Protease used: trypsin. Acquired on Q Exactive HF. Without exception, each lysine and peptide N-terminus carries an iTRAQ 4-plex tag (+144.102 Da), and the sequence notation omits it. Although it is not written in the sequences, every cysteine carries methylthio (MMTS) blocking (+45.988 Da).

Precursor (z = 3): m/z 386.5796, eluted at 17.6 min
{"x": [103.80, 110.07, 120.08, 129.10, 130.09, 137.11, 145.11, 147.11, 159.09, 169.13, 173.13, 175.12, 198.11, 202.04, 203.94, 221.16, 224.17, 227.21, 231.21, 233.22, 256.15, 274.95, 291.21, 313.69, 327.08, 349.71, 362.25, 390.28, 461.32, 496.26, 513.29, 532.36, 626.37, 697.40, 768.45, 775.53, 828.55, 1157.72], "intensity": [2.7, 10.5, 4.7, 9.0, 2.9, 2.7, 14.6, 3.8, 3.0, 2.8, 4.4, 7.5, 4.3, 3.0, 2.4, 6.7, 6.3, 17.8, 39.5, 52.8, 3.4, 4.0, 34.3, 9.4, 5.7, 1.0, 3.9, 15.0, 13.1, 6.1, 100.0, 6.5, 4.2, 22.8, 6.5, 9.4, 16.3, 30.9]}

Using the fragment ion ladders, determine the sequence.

For precursor m/z 386.5796 and charge 3+: neutral mass 1156.717 Da.

Series: y; read from: C-terminus; start: water plus a proton (19.018):
y1 291.21: +272.19 = K(+144.10)
y2 390.28: +99.07 = V
y3 461.32: +71.04 = A
y4 532.36: +71.04 = A
End of the y ladder to MH+: 625.36 = a stretch that the mass alone does not identify

The b ions, taken from the N-terminus, build up from a proton (1.007):
b 513.29: +512.28 = a stretch that the mass alone does not identify
b 626.37: +113.08 = L/I
b 697.40: +71.03 = A
b 768.45: +71.05 = A
Going from the last b ion to the whole peptide (MH+ minus water): 371.26 = a gap that could be K(+144.10) + V

The steps fix [gap 512.28]LAAVK, where a mass stands for residues that they leave open. Mass does not tell L from I, so L stands for either.

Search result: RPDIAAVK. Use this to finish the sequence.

- [+144.1021]-RPD: calculated 512.283, observed 512.28
Its calculated mass is 1156.717 Da, and the precursor gives 1156.717.

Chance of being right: 99%
Fragment ions: 145.11 -> intact tag, 291.21 -> y1, 313.69 -> b4^2+, 390.28 -> y2, 461.32 -> y3, 496.26 -> b3-NH3, 513.29 -> b3, 532.36 -> y4, 626.37 -> b4, 697.40 -> b5, 768.45 -> b6, 1157.72 -> precursor